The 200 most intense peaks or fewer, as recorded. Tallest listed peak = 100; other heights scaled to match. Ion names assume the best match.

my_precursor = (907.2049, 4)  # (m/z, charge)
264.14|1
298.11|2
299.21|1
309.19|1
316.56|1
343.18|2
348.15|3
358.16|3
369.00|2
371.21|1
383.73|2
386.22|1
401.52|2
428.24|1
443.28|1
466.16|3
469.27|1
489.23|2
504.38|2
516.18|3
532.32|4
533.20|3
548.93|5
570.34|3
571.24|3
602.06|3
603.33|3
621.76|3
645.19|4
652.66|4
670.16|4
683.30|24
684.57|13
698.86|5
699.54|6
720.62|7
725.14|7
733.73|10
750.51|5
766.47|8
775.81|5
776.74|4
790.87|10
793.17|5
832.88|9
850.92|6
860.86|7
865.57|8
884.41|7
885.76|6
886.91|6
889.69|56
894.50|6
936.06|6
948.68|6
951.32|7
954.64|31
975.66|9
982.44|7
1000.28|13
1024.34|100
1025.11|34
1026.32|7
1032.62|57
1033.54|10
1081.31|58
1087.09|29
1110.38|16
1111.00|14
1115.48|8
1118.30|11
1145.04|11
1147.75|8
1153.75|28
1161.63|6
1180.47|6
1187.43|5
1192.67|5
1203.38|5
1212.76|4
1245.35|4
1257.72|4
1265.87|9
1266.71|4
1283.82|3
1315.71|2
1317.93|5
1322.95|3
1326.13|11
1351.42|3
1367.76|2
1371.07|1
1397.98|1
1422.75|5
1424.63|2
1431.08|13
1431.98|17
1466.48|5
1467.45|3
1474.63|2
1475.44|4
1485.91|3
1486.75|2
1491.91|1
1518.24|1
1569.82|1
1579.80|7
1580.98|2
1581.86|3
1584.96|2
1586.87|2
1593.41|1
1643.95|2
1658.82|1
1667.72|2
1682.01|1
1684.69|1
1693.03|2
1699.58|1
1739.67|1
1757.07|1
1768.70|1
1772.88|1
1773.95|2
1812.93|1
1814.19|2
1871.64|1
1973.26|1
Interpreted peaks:
982.44 → y8
548.93 → y9++
1485.91 → y12
1812.93 → y15
975.66 → y16++
1024.34 → y17++
683.30 → y17+++
1187.43 → y20++
1326.13 → y22++
1431.08 → y24++
954.64 → y24+++
1000.28 → y25+++
1032.62 → y26+++
1110.38 → y28+++
298.11 → b3
369.00 → b4
532.32 → b5
766.47 → b7
570.34 → b10++
684.57 → b12++
733.73 → b13++
1579.80 → b14
790.87 → b14++
1145.04 → b20++
1265.87 → b22++
1322.95 → b23++
1351.42 → b24++
1118.30 → b29+++
516.18 → y4-NH3
1486.75 → y12 isotope
1580.98 → b14 isotope
Proposed sequence: APEAYPHPIYNNVLPHIDVFLENGYTKEEQK
Estimated probability: 99%
Mods: none; Chemical formula: C167H245N41O50; Theoretical neutral mass: 3624.7889 Da; Share of listed intensity explained: 42%; Bonds covered: 19 of 30; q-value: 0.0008; Protein: Aspartate-semialdehyde dehydrogenase (asd, A0A0H3KGC8); Observed mass: 3624.790 Da

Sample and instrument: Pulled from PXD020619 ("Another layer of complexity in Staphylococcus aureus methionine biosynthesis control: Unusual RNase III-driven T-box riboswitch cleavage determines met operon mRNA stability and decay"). The sample is from Staphylococcus aureus subsp. aureus str. Newman. Sample conditions: strain: Newman; material: cells; medium: chemically defined medium without methionine; treatment: methionine addition after methionine deprivation; dose: 10 mM methionine. The proteins were cleaved with trypsin. Expect fragment mass errors of up to 0.5 m/z.